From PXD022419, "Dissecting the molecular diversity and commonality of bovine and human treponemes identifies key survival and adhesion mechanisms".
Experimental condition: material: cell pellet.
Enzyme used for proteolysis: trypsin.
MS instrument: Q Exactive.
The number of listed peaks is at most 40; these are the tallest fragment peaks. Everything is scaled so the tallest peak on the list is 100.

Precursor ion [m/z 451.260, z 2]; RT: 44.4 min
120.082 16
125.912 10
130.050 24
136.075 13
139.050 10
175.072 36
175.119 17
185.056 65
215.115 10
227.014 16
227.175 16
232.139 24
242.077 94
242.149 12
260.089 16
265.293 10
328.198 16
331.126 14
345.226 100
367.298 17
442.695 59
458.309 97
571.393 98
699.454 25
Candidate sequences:
#1 DSGALILGR: very strong
Formula: C38H68N12O13; Calculated monoisotopic mass: 900.5029 Da; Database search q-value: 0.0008; Order not shown by the fragments: D1-S2
Interpreted peaks:
- a2+, 175.072
- y1+, 175.119
- b2-H2O+, 185.056
- y2-NH3+, 215.115
- int. LI, 227.175
- y2+, 232.139
- b3-H2O+, 242.077
- int. GAL, 242.149
- b3+, 260.089
- y3-NH3+, 328.198
- b4+, 331.126
- y3+, 345.226
- y4+, 458.309
- y5+, 571.393
- y7+, 699.454